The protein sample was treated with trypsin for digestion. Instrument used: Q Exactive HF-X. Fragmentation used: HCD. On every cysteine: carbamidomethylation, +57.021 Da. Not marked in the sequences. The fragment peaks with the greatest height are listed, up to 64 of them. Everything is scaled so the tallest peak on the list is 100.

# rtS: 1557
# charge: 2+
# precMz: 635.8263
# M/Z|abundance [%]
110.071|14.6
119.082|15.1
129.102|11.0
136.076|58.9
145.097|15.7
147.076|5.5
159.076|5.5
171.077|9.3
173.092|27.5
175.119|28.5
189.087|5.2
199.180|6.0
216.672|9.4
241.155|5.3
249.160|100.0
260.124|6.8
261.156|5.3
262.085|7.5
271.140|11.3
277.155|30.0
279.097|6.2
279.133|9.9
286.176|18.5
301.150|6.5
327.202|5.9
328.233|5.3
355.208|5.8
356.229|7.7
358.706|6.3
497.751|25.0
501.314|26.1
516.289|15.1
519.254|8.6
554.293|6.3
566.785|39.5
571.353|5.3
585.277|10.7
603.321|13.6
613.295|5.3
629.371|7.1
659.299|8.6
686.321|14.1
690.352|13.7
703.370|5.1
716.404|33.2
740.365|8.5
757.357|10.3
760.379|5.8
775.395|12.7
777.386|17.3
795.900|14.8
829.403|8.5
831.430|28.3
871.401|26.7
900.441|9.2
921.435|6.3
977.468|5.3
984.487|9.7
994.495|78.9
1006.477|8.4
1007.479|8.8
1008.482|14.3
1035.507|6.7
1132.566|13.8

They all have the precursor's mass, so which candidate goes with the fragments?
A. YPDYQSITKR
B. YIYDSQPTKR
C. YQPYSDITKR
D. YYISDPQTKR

Which one? B, YIYDSQPTKR.

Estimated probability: 99%
Explained peaks: 249.160 a2, 994.495 y8, 136.076 imm Y, 716.404 y6, 277.155 b2, 175.119 y1, 831.430 y7, 501.314 y4, 497.751 y8^2, 629.371 y5, 554.293 y9^2, 358.706 y6^2, 279.097 internal YD, 327.202 internal PTK, 977.468 y8-NH3